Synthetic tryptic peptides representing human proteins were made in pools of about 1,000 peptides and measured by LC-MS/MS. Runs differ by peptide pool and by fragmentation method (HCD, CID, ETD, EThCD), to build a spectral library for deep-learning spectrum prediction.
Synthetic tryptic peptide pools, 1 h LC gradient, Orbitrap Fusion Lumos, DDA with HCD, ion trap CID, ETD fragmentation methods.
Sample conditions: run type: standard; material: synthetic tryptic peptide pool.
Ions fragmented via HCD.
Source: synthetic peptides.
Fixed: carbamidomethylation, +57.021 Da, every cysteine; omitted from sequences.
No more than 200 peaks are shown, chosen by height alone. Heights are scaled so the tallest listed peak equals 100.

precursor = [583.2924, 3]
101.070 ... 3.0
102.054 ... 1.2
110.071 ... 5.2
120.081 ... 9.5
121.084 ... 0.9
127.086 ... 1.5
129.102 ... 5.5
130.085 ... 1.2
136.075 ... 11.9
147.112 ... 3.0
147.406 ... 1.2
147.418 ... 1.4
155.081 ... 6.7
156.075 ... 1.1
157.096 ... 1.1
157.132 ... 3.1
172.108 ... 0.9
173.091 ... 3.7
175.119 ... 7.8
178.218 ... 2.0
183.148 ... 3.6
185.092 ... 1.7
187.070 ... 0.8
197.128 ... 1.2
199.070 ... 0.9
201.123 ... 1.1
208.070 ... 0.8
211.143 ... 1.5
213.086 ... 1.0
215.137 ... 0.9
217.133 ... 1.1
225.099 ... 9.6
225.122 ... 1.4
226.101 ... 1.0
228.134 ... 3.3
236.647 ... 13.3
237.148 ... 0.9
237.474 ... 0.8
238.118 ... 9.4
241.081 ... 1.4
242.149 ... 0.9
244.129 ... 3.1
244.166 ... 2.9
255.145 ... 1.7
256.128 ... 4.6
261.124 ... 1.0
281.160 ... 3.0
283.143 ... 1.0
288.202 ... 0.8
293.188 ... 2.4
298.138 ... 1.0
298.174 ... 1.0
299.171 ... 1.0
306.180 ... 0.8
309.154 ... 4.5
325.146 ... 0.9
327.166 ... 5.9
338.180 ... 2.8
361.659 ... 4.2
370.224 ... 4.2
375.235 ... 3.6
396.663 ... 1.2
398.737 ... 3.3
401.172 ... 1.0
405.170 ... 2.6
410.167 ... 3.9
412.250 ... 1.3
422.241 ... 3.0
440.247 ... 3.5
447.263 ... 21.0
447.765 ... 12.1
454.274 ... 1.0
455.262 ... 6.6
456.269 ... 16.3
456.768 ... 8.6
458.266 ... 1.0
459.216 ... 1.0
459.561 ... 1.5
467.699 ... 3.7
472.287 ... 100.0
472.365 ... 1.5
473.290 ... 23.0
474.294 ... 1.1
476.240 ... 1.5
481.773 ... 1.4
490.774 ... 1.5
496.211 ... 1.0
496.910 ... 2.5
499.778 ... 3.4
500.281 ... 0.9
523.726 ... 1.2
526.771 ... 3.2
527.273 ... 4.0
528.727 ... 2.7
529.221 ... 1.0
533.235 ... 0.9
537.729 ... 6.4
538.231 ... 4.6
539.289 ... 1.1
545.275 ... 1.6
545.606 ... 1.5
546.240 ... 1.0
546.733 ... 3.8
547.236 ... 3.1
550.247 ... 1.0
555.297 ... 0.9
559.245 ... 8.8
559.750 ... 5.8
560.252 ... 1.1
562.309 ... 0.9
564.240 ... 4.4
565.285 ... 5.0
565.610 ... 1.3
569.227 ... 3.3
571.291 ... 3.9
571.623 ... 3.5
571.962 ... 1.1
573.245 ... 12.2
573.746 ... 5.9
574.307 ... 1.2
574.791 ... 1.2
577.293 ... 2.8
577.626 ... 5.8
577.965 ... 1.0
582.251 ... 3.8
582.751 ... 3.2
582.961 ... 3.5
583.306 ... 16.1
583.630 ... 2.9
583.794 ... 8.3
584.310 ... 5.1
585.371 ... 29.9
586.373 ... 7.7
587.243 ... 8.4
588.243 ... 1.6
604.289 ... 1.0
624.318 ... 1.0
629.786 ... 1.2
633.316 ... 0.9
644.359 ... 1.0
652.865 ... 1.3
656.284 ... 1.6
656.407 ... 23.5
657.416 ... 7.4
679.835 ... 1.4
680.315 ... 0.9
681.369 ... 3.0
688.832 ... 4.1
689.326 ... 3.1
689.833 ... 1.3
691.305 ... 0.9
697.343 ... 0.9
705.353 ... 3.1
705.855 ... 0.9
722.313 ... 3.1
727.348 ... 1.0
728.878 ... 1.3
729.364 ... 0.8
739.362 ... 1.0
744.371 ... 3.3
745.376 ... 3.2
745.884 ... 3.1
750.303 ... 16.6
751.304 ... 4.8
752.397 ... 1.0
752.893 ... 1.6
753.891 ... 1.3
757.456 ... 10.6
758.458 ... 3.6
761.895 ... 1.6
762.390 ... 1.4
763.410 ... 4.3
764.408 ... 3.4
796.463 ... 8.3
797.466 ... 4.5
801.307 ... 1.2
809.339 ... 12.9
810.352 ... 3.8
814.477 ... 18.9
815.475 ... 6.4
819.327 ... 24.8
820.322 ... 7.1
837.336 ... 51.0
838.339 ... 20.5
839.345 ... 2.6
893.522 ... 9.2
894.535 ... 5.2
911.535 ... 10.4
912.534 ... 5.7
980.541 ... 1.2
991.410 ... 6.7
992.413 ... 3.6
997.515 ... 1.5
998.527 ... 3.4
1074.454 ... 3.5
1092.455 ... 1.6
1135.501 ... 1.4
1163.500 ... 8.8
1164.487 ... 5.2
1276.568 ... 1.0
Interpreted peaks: 175.119 y1 | 288.202 y2 | 375.235 y3 | 472.287 y4 | 236.647 y4(2+) | 585.371 y5 | 293.188 y5(2+) | 656.407 y6 | 757.456 y7 | 814.477 y8 | 911.535 y9 | 456.269 y9(2+) | 752.397 y14(2+) | 587.243 b5 | 750.303 b6 | 837.336 b7 | 467.699 b8(2+) | 991.410 b9 | 496.211 b9(2+) | 1092.455 b10 | 546.733 b10(2+) | 1163.500 b11 | 1276.568 b12 | 454.274 y4-H2O | 455.262 y4-NH3 | 228.134 y4-NH3(2+) | 370.224 y7-H2O(2+) | 796.463 y8-H2O | 398.737 y8-H2O(2+) | 893.522 y9-H2O | 447.263 y9-H2O(2+) | 980.541 y10-H2O | 490.774 y10-H2O(2+) | 569.227 b5-H2O | 819.327 b7-H2O | 410.167 b7-H2O(2+) | 1074.454 b10-H2O | 537.729 b10-H2O(2+) | 573.245 b11-H2O(2+) | 629.786 b12-H2O(2+) | 102.054 a1 | 559.245 a5 | 722.313 a6 | 809.339 a7 | 1135.501 a11 | 577.293 precursor-H2O(3+) | 127.086 int(PG-CO) | 155.081 int(PG) | 157.096 int(SP-CO) | 173.091 int(TA) | 183.148 int(LP-CO) | 185.092 int(SP) | 187.070 int(GE) | 201.123 int(SL) | 211.143 int(LP) | 238.118 int(PGT-H2O) | 256.128 int(PGT) | 298.174 int(LPS) | 327.166 int(PGTA) | 405.170 int(YSPG) | 440.247 int(PGTAL) | 136.075 Imm-Y | 237.148 y4(2+) isotope | 447.765 y9-H2O(2+) isotope | 456.768 y9(2+) isotope | 473.290 y4 isotope | 474.294 y4 2nd isotope | 538.231 b10-H2O(2+) isotope | 547.236 b10(2+) isotope | 560.252 a5 isotope | 573.746 b11-H2O(2+) isotope | 577.626 precursor-H2O(3+) isotope | 577.965 precursor-H2O(3+) 2nd isotope | 586.373 y5 isotope | 588.243 b5 isotope | 657.416 y6 isotope | 751.304 b6 isotope | 752.893 y14(2+) isotope | 758.458 y7 isotope | 797.466 y8-H2O isotope | 810.352 a7 isotope | 815.475 y8 isotope | 820.322 b7-H2O isotope | 838.339 b7 isotope | 839.345 b7 2nd isotope | 894.535 y9-H2O isotope | 912.534 y9 isotope | 992.413 b9 isotope | 1164.487 b11 isotope
Matches:
  EDRGEYSPGTALPSLR: firm, 99%
Modifications: none | Theoretical neutral mass: 1746.8537 Da | Precursor error: +1.0 ppm | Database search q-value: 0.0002 | Precursor neutral mass: 1746.855 Da | Residues whose order the peaks leave open: E1-D2, R3-E5